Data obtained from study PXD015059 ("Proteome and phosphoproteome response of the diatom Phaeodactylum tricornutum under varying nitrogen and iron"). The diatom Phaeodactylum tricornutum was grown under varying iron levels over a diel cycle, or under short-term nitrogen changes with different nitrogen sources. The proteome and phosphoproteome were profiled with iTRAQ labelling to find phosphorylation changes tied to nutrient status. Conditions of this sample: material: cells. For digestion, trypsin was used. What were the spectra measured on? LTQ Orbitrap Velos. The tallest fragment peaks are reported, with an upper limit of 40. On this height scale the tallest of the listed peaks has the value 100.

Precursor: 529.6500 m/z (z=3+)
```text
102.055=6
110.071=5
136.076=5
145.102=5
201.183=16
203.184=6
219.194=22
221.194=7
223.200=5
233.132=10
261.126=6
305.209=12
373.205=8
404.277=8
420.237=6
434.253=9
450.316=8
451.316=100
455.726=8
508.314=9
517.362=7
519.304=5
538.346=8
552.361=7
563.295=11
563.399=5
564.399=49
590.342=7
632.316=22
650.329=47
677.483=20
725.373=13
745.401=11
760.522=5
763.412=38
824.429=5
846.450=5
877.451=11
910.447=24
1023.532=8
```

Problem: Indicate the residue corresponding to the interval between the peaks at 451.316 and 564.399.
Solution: The spacing of 113.083 matches leucine or isoleucine (L/I), whose residue mass is 113.084.

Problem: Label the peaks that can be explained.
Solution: y1+ at 451.316; y2+ at 564.399; y3+ at 677.483; b1+ at 434.253; b2+ at 563.295; b3+ at 650.329; b4+ at 763.412; b5+ at 910.447; b6+ at 1023.532; y4-CH4SO+ at 760.522; b3-H2O+ at 632.316; b4-H2O+ at 745.401; b5-CH4SO+ at 846.450; parent-CH4SO+++ at 508.314; int(IM(ox)-CO) at 233.132; int(IM(ox)) at 261.126; imm(E) at 102.055; tag ion at 305.209

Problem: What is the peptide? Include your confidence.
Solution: (itraq8)-EQ(deam)SIM(ox)LLK(itraq8) (confidence 99%)

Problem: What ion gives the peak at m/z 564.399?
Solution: That's y2+ at m/z 564.399, in other words the last 2 residues (LK), charge 1+.

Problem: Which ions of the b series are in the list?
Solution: b1, b2, b3, b4, b5 and b6.

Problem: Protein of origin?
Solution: Clathrin heavy chain (CHC, B7G4Y3), residues 649 to 656.